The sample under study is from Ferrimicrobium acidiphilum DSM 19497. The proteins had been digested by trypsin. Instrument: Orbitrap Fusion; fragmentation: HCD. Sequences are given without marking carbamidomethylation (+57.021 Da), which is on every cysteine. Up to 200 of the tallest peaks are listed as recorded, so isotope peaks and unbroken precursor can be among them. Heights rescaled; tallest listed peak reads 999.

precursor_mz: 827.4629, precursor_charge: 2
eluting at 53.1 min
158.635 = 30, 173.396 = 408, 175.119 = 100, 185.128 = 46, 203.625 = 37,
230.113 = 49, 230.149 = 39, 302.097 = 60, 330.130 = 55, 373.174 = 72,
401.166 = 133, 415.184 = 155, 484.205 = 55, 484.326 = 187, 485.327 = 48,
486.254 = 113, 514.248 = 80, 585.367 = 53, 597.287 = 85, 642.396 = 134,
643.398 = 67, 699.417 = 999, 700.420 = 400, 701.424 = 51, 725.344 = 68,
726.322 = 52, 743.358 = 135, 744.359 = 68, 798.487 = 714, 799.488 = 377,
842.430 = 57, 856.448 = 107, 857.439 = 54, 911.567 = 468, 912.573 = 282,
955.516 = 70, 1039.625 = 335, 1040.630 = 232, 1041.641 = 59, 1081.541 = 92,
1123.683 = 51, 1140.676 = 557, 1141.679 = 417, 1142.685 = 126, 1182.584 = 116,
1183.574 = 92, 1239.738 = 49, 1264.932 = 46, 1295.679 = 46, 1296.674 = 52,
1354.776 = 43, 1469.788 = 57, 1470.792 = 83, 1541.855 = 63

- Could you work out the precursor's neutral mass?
  1652.911 Da, which is the difference m/z − 1.00728 multiplied by 2.

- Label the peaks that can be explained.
  y7 699.417
y8 798.487
y11 1140.676
y9 911.567
y11 M+1 1141.679
y7 M+1 700.420
y8 M+1 799.488
y10 1039.625
y9 M+1 912.573
y10 M+1 1040.630
y4 484.326
b4 415.184
b7 743.358
y6 642.396
internal ADDV 401.166
y11 M+2 1142.685
a5 486.254
b8 856.448
y1 175.119
b6-H2O 597.287
y14 M+1 1470.792
b5 514.248
b9 955.516
b7-H2O 725.344
b7 M+1 744.359
y6 M+1 643.398
internal ADD 302.097
y10 M+2 1041.641
y14 1469.788
internal DDV 330.130
y5 585.367
b7-NH3 726.322
y7 M+2 701.424
y12 1239.738
internal TQ 230.113
y4 M+1 485.327
b2 185.128
y13 1354.776

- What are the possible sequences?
  IADDVTQLVGGTPLVR (prob. 0.99)

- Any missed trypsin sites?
  No missed cleavages.

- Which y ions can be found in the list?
  y1, y4, y5, y6, y7, y8, y9, y10, y11, y12, y13 and y14.

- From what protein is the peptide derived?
  Cysteine synthase (cysK1, A0A0D8FRU4), residues 3 to 18.

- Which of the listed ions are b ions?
  b2, b4, b5, b7, b8 and b9.